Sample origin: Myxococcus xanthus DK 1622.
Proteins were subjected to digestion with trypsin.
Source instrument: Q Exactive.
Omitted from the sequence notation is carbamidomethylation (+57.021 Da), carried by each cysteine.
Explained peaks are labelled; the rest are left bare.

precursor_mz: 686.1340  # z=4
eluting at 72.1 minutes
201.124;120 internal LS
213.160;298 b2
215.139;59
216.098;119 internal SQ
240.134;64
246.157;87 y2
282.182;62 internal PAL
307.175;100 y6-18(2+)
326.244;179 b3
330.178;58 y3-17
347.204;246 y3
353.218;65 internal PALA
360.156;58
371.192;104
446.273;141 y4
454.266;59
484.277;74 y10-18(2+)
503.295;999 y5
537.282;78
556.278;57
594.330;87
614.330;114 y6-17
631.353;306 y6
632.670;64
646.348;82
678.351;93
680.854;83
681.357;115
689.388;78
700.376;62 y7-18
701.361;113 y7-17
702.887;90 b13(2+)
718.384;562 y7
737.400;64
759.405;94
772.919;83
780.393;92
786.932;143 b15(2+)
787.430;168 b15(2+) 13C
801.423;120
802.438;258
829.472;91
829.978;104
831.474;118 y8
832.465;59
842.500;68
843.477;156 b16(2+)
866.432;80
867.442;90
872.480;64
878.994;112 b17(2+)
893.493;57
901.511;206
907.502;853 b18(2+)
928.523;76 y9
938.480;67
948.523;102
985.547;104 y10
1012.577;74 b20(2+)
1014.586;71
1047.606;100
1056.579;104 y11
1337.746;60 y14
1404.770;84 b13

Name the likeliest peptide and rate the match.
VILLGEHSVVYGHPALAGPLSQGVTAR, probability 0.99

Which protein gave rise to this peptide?
mevalonate kinase (mvk, Q1D2E9), residues 16 to 42.